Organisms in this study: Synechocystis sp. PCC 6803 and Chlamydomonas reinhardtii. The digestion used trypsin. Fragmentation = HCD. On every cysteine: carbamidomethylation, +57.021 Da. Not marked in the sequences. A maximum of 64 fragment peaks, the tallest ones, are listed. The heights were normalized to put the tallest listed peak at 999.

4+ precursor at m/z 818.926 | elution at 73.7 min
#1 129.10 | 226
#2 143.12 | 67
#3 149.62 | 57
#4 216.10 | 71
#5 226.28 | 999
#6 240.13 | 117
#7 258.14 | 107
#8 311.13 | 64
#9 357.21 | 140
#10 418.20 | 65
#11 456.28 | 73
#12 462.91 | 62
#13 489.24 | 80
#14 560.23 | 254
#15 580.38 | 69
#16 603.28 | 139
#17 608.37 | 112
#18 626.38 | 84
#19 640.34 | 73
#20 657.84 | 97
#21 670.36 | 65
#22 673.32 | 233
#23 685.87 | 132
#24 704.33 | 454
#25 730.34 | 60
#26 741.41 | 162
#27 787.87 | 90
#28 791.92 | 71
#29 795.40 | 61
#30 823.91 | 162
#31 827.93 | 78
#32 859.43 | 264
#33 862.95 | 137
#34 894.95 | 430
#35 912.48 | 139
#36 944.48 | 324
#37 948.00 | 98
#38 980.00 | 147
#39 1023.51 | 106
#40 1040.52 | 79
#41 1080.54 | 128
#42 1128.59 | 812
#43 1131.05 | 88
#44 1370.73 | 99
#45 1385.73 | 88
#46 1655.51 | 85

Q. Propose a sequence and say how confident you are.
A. EKVVGIDLGTTNSAVAAM(ox)EGGKPTIITNAEGGR
Reliability: high

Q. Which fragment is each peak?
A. 1128.59 y11 | 704.33 y7 | 894.95 y18(2+) | 944.48 y19(2+) | 859.43 y17(2+) | 823.91 y16(2+) | 741.41 b7 | 980.00 y20(2+) | 357.21 b3 | 912.48 y9-H2O | 603.28 y6 | 862.95 y18-CH4SO(2+) | 685.87 y14(2+) | 1080.54 y22(2+) | 240.13 b2-H2O | 608.37 b6-H2O | 258.14 b2 | 1023.51 y21(2+) | 1370.73 y14 | 948.00 y20-CH4SO(2+) | 657.84 b13(2+) | 1385.73 b14 | 1131.05 y23(2+) | 626.38 b6 | 489.24 y5 | 456.28 b4 | 216.10 int(TN) | 418.20 y4

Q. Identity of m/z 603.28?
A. What appears at m/z 603.28 is y6, namely the last 6 residues (NAEGGR), charge 1+.